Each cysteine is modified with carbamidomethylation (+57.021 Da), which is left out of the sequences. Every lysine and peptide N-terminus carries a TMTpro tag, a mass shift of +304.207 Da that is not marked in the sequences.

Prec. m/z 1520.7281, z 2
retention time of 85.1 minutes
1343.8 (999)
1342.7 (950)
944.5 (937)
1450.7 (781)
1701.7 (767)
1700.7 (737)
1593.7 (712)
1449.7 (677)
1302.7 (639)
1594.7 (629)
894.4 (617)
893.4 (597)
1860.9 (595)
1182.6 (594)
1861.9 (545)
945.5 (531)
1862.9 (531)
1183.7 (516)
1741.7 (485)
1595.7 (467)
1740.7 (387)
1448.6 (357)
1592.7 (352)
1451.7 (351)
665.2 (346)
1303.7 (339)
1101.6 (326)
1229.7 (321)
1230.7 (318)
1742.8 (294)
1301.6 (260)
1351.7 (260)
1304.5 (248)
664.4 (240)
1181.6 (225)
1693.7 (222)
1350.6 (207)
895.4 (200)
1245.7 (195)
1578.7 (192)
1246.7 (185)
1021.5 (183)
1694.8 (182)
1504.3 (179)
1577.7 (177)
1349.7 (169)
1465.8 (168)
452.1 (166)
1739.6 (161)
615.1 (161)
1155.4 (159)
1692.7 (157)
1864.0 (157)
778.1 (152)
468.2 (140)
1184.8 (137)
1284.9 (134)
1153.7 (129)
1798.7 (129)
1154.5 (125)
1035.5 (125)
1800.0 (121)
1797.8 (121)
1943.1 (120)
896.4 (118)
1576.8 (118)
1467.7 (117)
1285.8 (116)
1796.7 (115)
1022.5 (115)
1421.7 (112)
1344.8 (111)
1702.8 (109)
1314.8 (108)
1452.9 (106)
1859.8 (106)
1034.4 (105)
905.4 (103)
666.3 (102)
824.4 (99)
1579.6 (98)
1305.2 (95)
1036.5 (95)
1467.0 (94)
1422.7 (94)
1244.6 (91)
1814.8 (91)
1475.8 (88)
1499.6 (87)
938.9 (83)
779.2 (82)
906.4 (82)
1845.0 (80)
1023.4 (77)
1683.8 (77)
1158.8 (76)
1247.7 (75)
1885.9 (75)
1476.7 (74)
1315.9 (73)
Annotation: 452.1: y3, 664.4: y5, 905.4: y7, 1034.4: y8, 1244.6: y10, 1301.6: y11, 1592.7: y14, 1859.8: y17, 468.2: b1, 615.1: b2, 778.1: b3, 893.4: b4, 1021.5: b5, 1181.6: b6, 1349.7: b8, 1448.6: b9, 1576.8: b11, 1739.6: b12, 1796.7: b13, 779.2: b3 13C, 1022.5: b5 13C, 1797.8: b13 13C
Suggested sequence: YFYDQCPAVAGYGPIEQLPDYNR
Confidence in the match: probable, 90%
Modified residues: only the fixed ones
Monoisotopic mass: 3039.4397 Da
Precursor error: +0.6 ppm
Intensity explained: 16%
Protein: Cytochrome b-c1 complex subunit 1, mitochondrial (Uqcrc1, Q9CZ13)
Protein's organism: Mus musculus
Order taken from the database: P7-A8, A10-G11, P14-I15, Q17-L18, P19-D20, Y21-R23

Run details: This sample is of Mus musculus origin. Conditions of this sample: material: liver; mixed channels: liver from 8 mouse strains (129S1/SvImJ, A/J, C57BL/6J, CAST/EiJ, NOD/ShiLtJ, NZO/HlLtJ, PWK/PhJ, WSB/EiJ). The digest was prepared with trypsin. Fragmentation was carried out by CID, with Orbitrap Eclipse as the instrument. Fragment m/z values are accurate only to about 0.5.